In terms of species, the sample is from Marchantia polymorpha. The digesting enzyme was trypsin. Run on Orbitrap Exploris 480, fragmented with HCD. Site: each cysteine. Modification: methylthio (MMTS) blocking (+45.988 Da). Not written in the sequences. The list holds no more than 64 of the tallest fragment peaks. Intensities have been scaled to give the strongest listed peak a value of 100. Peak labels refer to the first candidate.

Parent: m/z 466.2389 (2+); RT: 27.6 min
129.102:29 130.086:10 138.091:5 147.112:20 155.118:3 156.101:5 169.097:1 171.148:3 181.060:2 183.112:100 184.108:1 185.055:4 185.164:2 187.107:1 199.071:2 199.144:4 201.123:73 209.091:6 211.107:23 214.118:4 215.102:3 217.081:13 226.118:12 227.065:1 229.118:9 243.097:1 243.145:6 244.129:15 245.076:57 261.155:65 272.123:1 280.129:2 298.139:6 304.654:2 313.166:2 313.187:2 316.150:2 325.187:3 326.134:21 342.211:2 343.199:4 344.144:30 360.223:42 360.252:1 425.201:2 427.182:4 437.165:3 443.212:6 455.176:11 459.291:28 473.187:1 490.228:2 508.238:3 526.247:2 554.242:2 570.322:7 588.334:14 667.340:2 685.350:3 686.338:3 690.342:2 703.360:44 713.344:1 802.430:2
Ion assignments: 147.112 is y1 +K | 261.155 is y2 +N | 360.223 is y3 +V | 459.291 is y4 +V | 588.334 is y5 +E | 703.360 is y6 +D | 802.430 is y7 +V | 229.118 is b2 +EV | 344.144 is b3 +D | 473.187 is b4 +E | 129.102 is y1-H2O | 130.086 is y1-NH3 | 243.145 is y2-H2O | 244.129 is y2-NH3 | 342.211 is y3-H2O | 343.199 is y3-NH3 | 570.322 is y5-H2O | 685.350 is y6-H2O | 686.338 is y6-NH3 | 211.107 is b2-H2O | 326.134 is b3-H2O | 455.176 is b4-H2O | 554.242 is b5-H2O | 201.123 is a2 | 316.150 is a3 | 171.148 is internal-VV-CO | 187.107 is internal-VD-CO | 199.144 is internal-VV | 214.118 is internal-VN | 215.102 is internal-VD | 217.081 is internal-DE-CO | 227.065 is internal-DE-H2O | 245.076 is internal-DE | 313.187 is internal-VVN | 443.212 is internal-VDEV
ID: EVDEVVNK [high, 99%]
Molecular formula: C39H66N10O16
Error: -2.8 ppm
Bond coverage: 7 of 7
Observed mass: 930.463 Da
Stretches of unproven order: none